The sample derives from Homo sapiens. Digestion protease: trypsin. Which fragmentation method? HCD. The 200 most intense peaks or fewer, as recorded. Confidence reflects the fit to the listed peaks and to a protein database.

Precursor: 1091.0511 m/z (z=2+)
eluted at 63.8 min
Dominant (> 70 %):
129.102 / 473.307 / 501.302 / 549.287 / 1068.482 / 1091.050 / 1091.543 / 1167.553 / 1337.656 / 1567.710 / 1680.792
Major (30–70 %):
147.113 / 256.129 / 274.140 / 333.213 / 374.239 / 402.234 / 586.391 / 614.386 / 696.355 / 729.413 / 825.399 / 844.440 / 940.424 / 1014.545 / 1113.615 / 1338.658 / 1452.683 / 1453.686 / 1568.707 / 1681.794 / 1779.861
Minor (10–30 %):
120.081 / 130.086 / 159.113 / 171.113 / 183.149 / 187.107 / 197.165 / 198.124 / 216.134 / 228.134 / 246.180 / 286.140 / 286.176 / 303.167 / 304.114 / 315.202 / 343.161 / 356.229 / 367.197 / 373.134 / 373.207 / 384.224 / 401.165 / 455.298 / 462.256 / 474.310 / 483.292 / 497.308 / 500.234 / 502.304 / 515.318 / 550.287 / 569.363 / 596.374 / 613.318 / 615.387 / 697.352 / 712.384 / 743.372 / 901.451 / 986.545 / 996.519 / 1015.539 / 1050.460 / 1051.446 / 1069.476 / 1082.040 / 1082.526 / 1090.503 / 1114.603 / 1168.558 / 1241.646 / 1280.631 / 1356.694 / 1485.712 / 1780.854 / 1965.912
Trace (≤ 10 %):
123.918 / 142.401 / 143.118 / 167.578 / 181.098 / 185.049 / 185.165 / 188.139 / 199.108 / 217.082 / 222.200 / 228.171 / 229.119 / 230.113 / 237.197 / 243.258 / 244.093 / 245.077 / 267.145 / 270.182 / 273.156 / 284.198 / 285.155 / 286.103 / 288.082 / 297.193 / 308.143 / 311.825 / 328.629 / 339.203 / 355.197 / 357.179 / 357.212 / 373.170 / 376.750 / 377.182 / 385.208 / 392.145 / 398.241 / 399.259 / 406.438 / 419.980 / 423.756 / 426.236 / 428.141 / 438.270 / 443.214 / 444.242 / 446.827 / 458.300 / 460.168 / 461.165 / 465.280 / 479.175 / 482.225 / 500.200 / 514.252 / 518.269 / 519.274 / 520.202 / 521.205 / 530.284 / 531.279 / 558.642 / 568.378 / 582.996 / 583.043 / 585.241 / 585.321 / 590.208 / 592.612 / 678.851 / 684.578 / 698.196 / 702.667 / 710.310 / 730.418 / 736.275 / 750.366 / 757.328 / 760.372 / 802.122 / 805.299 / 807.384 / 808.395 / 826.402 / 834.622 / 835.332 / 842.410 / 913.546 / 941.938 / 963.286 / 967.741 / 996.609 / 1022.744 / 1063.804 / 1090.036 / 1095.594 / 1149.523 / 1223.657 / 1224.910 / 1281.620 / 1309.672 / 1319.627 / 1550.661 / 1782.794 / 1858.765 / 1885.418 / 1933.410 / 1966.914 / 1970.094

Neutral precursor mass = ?
2180.088 Da [(m/z − 1.00728) × 2].

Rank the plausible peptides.
KSSVVLDDGLVQDEFSESVK (0.99)

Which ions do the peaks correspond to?
120.081 immonium F, 129.102 y(1)-H2O, 130.086 y(1)-NH3, 143.118 GL-CO internal, 147.113 y(1), 159.113 SV-CO internal, 171.113 GL internal, 187.107 SV internal, 188.139 a(2), 198.124 b(2)-H2O, 199.108 b(2)-NH3, 216.134 b(2), 217.082 SE internal, 228.134 VQ internal, 228.171 y(2)-H2O, 229.119 LD internal, 244.093 QD internal, 245.077 DE internal, 246.180 y(2), 256.129 SSV-H2O internal, 270.182 GLV internal, 274.140 SSV internal, 285.155 b(3)-H2O, 286.103 SES-H2O internal, 286.140 b(3)-NH3, 286.176 SVV internal, 288.082 DDG internal, 303.167 b(3), 304.114 SES internal, 315.202 y(3)-H2O, 333.213 y(3), 343.161 VQD internal, 373.134 QDE internal, 373.207 SSVV internal, 374.239 a(4), 384.224 b(4)-H2O, 385.208 b(4)-NH3, 392.145 DEF internal, 398.241 GLVQ internal, 399.259 SVVL internal, 401.165 LDDG internal, 402.234 b(4), 443.214 VLDD internal, 444.242 y(4)-H2O, 462.256 y(4), 473.307 a(5), 474.310 a(5) 13C, 479.175 DEFS internal, 483.292 b(5)-H2O, 501.302 b(5), 502.304 b(5) 13C, 520.202 QDEF internal, 531.279 y(5)-H2O, 549.287 y(5), 550.287 y(5) 13C, 586.391 a(6), 596.374 b(6)-H2O, 614.386 b(6), 615.387 b(6) 13C, 678.851 b(13)^2, 696.355 y(6), 712.384 b(7)-NH3, 729.413 b(7), 730.418 b(7) 13C, 743.372 b(14)^2, 807.384 y(7)-H2O, 825.399 y(7), 826.402 y(7) 13C, 844.440 b(8), 940.424 y(8), 986.545 a(10), 1014.545 b(10), 1015.539 b(10) 13C, 1051.446 y(9)-NH3, 1068.482 y(9), 1082.040 prec-H2O^2, 1082.526 prec-NH3^2, 1091.050 prec^2, 1091.543 prec^2 13C, 1095.594 b(11)-H2O, 1113.615 b(11), 1167.553 y(10), 1168.558 y(10) 13C, 1223.657 b(12)-H2O, 1280.631 y(11), 1337.656 y(12), 1338.658 y(12) 13C, 1356.694 b(13), 1452.683 y(13), 1453.686 y(13) 13C, 1567.710 y(14), 1568.707 y(14) 13C, 1680.792 y(15), 1681.794 y(15) 13C, 1779.861 y(16), 1780.854 y(16) 13C